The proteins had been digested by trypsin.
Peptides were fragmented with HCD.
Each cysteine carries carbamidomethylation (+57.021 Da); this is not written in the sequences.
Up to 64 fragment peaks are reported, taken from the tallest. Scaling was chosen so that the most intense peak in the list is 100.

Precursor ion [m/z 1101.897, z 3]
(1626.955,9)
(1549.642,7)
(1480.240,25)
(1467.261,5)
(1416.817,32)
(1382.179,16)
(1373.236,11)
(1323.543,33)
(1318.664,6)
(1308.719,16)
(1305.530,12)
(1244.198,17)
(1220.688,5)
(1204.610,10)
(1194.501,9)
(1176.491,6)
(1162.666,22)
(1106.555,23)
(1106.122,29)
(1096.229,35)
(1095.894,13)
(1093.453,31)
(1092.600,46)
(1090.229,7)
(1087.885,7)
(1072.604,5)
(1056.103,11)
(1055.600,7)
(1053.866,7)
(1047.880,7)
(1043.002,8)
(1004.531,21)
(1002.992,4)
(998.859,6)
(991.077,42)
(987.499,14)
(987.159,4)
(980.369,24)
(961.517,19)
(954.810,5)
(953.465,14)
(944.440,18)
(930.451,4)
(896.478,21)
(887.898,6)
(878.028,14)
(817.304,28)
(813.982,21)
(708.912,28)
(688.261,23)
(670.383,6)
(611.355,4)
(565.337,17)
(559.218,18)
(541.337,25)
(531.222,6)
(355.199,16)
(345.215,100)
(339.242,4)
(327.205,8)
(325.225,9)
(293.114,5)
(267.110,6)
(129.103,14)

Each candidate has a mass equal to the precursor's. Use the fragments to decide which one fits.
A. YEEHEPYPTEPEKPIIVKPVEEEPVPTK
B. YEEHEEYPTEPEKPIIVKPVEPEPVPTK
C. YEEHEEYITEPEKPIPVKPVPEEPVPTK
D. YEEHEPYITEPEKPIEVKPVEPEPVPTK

YEEHEEYITEPEKPIPVKPVPEEPVPTK, option C. Count the b and y ions that match: 10 for A, 19 for B, 33 for C and 15 for D.

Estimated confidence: firm
What each peak is:
y3 345.215
y5 541.337
y6 670.383
y8 896.478
y10 1092.600
y11 1220.688
y13 1416.817
y13 2+ 708.912
y15 1626.955
y15 2+ 813.982
y16 2+ 878.028
y18 2+ 991.077
y19 2+ 1055.600
y20 2+ 1106.122
y21 2+ 1162.666
y22 2+ 1244.198
y23 2+ 1308.719
y24 2+ 1373.236
y25 3+ 961.517
y26 3+ 1004.531
b2 293.114
b4 559.218
b5 688.261
b6 817.304
b7 980.369
b8 1093.453
b9 1194.501
b10 1323.543
b12 1549.642
b14 2+ 887.898
b15 2+ 944.440
b18 2+ 1106.555
b20 2+ 1204.610
b23 2+ 1382.179
b25 2+ 1480.240
y1-H2O 129.103
y3-H2O 327.205
b9-H2O 1176.491
b10-H2O 1305.530
a4 531.222
parent-H2O 3+ 1095.894
parent-NH3 3+ 1096.229
int. EH 267.110
int. PVK 325.225
int. KPI 339.242
int. PEK 355.199
int. PEKPI 565.337
y19 2+ 13C 1056.103